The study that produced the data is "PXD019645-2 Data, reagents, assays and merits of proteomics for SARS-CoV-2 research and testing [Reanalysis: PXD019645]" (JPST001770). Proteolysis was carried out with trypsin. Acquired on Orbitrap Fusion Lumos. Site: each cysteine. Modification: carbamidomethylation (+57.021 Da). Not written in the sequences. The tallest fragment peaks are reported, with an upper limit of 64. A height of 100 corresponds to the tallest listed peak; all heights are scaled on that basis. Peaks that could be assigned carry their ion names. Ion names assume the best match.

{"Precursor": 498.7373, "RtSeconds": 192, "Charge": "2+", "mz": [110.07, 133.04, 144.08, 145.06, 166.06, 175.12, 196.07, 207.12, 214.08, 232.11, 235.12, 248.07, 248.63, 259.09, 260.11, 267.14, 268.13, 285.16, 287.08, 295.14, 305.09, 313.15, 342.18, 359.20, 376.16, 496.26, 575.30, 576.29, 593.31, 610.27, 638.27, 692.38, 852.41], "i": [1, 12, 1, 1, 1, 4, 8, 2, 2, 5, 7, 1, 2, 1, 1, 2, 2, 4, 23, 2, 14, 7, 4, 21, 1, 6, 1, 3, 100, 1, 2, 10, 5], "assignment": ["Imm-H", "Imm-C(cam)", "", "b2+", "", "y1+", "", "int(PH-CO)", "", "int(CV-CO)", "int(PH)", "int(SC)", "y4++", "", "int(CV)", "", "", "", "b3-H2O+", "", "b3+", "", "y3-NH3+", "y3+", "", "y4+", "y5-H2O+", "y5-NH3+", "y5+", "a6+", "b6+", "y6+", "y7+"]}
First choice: GSCVPHPSR
Confidence in the match: almost certain
Other candidates: -
Mods: only the fixed ones
Elemental formula: C40H65N15O13S
Calculated monoisotopic mass: 995.4607 Da
Precursor mass error: -0.7 ppm
Explained intensity: 88%
Residues the ladder does not order: G1-S2, P7-S8